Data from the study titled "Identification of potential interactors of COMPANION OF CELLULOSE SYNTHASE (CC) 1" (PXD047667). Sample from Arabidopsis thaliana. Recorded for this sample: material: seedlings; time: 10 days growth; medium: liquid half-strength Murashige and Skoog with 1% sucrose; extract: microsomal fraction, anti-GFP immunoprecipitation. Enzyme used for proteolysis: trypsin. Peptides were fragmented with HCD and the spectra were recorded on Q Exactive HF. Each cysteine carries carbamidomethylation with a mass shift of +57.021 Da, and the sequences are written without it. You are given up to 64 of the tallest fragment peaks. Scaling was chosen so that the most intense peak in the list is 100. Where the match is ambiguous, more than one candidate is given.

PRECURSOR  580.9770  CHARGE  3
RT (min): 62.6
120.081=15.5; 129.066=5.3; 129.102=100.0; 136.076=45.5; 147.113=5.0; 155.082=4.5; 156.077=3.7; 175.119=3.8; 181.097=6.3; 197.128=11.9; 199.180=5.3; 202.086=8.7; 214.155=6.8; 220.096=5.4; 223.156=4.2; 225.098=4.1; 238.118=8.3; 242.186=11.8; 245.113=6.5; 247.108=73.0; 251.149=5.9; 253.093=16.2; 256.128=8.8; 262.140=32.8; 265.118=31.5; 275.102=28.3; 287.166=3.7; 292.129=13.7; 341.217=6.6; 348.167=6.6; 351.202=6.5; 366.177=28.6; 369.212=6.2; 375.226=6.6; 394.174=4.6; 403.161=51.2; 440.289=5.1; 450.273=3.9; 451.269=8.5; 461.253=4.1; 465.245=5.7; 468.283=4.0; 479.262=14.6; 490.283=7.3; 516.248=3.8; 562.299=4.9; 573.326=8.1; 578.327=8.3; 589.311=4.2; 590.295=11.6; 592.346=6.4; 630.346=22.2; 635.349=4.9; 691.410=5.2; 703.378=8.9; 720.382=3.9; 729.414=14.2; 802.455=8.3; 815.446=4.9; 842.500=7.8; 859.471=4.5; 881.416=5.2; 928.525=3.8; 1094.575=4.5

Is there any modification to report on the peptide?
No.

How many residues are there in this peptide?
Its length is 15 residues.

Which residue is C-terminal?
D (aspartate).

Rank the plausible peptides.
EYQIIDHLVGPTLKD
Confidence in the match: firm

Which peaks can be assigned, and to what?
ion	m/z
imm Y	136.076
int GPT-H2O	238.118
y2-NH3	245.113
int GPT	256.128
y2	262.140
a2	265.118
b2-H2O	275.102
y5++	287.166
int IDH	366.177
int GPTL	369.212
y3	375.226
b3-H2O	403.161
int PTLK	440.289
int DHLV	465.245
int IIDH	479.262
y9++	490.283
b4-H2O	516.248
y5	573.326
y6	630.346
y7	729.414
y8	842.500
b7-H2O	881.416

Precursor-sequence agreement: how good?
The computed m/z is 580.9771; the error is therefore -0.1 ppm.

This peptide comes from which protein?
Small ribosomal subunit protein uS5y/uS5u/uS5v (RPS2B, Q93VB8), residues 83 to 97; it is shared, with other genes numbering 6.

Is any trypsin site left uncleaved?
No cut occurred after K14, so the count is 1.